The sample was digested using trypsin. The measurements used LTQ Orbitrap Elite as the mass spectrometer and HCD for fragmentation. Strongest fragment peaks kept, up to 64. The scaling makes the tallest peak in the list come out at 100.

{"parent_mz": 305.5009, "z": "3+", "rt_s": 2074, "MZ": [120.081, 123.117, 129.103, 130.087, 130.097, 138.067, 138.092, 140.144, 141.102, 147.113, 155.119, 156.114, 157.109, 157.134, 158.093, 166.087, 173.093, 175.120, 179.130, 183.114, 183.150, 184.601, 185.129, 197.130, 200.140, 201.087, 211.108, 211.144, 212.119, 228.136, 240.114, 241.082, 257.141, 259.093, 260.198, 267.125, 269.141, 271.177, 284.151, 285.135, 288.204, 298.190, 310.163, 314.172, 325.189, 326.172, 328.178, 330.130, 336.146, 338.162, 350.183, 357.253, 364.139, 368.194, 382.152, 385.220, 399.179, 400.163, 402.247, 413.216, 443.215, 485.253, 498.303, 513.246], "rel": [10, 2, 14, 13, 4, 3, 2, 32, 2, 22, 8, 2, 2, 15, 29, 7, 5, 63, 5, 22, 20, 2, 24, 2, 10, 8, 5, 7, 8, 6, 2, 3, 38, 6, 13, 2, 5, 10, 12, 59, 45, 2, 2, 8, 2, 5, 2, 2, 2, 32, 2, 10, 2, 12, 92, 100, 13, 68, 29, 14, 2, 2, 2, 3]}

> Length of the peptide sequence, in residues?
The peptide is 7 residues long.

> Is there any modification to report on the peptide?
No, none to report.

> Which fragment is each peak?
ion	m/z
y1 +R	175.12
y2 +L	288.20
y3 +N	402.25
b2 +HF	285.14
b3 +D	400.16
b4 +L	513.25
y1-H2O	157.11
y1-NH3	158.09
y2-NH3	271.18
y3-NH3	385.22
y4-NH3	498.30
b2-H2O	267.13
b3-H2O	382.15
a2	257.14
a4	485.25
int. LN-CO	200.14
int. LN	228.14
imm. F	120.08

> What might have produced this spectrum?
- HFDLNLR: 95%

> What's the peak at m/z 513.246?
m/z 513.246, ion b4, the first 4 residues (HFDL), charge 1+.